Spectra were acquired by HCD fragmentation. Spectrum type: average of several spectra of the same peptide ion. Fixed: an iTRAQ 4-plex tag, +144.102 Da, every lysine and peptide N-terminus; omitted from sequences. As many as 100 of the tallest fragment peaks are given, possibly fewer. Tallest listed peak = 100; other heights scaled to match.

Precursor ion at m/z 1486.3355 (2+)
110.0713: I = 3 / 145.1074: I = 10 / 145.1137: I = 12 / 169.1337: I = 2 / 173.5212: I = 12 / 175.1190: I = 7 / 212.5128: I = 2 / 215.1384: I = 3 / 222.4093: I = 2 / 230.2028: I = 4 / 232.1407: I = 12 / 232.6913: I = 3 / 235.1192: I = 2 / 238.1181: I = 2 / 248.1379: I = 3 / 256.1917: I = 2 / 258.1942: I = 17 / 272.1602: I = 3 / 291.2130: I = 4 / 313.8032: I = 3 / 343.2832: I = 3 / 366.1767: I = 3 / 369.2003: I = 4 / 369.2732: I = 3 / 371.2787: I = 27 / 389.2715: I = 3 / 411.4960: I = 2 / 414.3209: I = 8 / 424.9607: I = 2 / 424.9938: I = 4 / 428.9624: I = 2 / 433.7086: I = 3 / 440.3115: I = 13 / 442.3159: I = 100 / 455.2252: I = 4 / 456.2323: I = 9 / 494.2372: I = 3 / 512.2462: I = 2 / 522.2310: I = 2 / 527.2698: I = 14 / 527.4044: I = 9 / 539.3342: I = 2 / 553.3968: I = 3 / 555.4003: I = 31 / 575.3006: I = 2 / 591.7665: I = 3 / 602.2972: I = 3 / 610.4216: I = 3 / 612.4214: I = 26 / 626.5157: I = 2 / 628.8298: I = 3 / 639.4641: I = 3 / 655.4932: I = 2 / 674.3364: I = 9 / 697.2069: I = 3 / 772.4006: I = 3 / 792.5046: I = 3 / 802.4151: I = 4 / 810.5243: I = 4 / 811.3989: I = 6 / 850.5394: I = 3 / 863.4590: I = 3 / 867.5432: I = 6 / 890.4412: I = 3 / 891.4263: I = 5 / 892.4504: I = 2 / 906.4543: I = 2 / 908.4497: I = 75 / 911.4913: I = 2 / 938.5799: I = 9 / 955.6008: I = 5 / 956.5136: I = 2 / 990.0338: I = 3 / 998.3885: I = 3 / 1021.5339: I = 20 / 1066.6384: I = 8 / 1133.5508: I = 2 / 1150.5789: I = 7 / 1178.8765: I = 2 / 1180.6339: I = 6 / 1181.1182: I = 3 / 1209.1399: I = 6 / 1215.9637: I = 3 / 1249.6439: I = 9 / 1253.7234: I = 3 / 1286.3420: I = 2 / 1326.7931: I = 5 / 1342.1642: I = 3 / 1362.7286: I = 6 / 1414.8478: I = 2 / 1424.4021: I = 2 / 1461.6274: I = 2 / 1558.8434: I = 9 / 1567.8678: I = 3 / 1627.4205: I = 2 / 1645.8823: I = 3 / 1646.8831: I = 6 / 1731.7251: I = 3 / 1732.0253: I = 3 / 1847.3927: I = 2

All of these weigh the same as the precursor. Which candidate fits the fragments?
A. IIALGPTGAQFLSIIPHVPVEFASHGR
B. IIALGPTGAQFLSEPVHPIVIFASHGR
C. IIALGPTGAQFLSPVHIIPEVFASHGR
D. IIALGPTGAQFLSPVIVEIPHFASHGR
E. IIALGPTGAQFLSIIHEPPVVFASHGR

Option D: IIALGPTGAQFLSPVIVEIPHFASHGR. b and y ions that find a matching peak: 20 for A, 20 for B, 21 for C, 26 for D and 20 for E.

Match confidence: secure
Labelled peaks: 110.07 Imm-H | 145.11 whole tag | 175.12 y1 | 232.14 y2 | 235.12 PH internal | 258.19 b1 | 343.28 a2 | 369.20 y3 | 371.28 b2 | 414.32 a3 | 442.32 b3 | 455.23 PTGAQ internal | 456.23 y4 | 527.27 y5 | 527.40 a4 | 555.40 b4 | 602.30 PTGAQF internal | 612.42 b5 | 674.34 y6 | 792.50 b7-H2O | 810.52 b7 | 811.40 y7 | 867.54 b8 | 890.44 y8-H2O | 891.43 y8-NH3 | 908.45 y8 | 938.58 b9 | 1021.53 y9 | 1066.64 b10 | 1133.55 y10-NH3 | 1150.58 y10 | 1180.63 y22++ | 1181.12 y22++ isotope | 1209.14 y23++ | 1249.64 y11 | 1326.79 b12 | 1362.73 y12 | 1558.84 y14 | 1645.88 y15 | 1646.88 y15 isotope